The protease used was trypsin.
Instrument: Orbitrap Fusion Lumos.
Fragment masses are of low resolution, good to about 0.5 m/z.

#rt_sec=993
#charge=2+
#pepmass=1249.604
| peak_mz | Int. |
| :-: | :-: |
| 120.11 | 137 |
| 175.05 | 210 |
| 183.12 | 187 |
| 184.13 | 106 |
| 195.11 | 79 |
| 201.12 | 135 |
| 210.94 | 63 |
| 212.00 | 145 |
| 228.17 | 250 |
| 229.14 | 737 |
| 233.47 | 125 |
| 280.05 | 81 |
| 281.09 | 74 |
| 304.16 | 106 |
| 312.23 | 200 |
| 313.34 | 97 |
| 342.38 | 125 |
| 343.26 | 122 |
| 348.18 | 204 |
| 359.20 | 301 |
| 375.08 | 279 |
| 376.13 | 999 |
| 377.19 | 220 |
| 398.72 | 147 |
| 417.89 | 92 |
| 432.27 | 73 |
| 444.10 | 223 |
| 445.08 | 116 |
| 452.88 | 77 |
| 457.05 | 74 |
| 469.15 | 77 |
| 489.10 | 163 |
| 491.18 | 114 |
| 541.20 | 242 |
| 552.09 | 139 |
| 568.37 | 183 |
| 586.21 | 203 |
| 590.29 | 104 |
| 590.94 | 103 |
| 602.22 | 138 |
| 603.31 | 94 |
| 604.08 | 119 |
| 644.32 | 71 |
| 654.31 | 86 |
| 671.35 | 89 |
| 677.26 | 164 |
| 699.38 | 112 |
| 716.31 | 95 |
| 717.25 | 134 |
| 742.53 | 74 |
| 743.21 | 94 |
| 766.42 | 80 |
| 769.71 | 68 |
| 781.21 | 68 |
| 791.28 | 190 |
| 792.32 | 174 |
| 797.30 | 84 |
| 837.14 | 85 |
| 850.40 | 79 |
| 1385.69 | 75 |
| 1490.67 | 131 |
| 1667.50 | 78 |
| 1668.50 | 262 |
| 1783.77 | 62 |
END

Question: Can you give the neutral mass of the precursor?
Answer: 2497.193 Da, calculated as (m/z − 1.00728) × 2.

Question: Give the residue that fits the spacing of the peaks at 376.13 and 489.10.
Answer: The gap comes to 112.97. The residue that fits is leucine or isoleucine (L/I), residue mass 113.08.

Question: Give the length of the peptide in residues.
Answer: Residues: 22.

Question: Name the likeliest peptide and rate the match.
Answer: NNFLNIDPITMAYSLNSSAQER (0.99)

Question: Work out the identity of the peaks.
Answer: 120.11 -> Imm-F | 175.05 -> y1 | 201.12 -> a2 | 210.94 -> b2-18 | 212.00 -> b2-17 | 229.14 -> b2 | 304.16 -> y2 | 348.18 -> a3 | 359.20 -> b3-17 | 376.13 -> b3 | 377.19 -> b3 isotope | 432.27 -> y3 | 489.10 -> b4 | 586.21 -> b5-17 | 590.29 -> y5 | 677.26 -> y6 | 699.38 -> b6-17 | 716.31 -> b6 | 791.28 -> y7 | 1490.67 -> b13-17

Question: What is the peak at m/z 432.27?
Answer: m/z 432.27 is y3: the last 3 residues (QER), charge 1+.